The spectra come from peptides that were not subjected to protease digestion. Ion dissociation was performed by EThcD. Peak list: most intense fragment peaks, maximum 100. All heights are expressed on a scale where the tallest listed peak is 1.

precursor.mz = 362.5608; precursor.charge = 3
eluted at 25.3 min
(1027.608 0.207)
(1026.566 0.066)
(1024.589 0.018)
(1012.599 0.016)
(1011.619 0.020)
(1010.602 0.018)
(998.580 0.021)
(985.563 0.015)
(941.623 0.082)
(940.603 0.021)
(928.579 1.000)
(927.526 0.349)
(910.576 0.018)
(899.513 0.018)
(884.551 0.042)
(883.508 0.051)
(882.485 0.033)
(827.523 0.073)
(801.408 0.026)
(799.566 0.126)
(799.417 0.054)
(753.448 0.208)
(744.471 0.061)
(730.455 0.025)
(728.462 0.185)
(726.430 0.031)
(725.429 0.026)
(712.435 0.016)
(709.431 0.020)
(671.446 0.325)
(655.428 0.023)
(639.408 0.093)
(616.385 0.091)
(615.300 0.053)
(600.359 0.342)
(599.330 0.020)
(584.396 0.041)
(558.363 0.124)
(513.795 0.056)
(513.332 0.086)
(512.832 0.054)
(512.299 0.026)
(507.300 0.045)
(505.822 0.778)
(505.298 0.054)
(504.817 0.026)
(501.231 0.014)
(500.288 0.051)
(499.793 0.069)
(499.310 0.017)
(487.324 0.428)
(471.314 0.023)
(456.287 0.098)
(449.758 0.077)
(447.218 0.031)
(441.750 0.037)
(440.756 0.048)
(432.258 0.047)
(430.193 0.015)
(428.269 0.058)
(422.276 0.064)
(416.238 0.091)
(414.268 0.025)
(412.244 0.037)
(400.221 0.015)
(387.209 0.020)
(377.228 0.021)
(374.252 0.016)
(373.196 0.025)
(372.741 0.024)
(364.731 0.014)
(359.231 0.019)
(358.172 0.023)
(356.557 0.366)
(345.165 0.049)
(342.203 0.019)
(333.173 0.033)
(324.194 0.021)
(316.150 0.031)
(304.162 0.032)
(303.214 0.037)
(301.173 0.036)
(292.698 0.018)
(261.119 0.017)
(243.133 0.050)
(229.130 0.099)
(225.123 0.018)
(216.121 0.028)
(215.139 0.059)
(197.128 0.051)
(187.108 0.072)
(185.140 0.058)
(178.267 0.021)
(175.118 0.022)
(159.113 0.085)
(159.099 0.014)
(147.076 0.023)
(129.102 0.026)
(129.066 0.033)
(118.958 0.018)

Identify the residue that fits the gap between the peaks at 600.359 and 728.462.
Measured gap 128.103 versus residue mass 128.095: a match to lysine (K).

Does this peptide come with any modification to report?
Negative.

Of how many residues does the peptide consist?
Residue count: 9.

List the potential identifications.
EIVKAIKER (99%)

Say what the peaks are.
147.08 → c1
159.10 → z1
175.12 → y1
215.14 → a2
225.12 → b2-H2O
243.13 → b2
304.16 → y2
324.19 → b3-H2O
342.20 → b3
356.56 → precursor-H2O³⁺
359.23 → c3
364.73 → z6²⁺
372.74 → y6²⁺
414.27 → z7²⁺
416.24 → z3
422.28 → y7²⁺
432.26 → y3
456.29 → b8²⁺
487.32 → c4
558.36 → c5
600.36 → z5
616.39 → y5
671.45 → c6
728.46 → z6
744.47 → y6
827.52 → z7
928.58 → c8
940.60 → z8

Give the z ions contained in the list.
z1, z3, z5, z6, z7 and z8.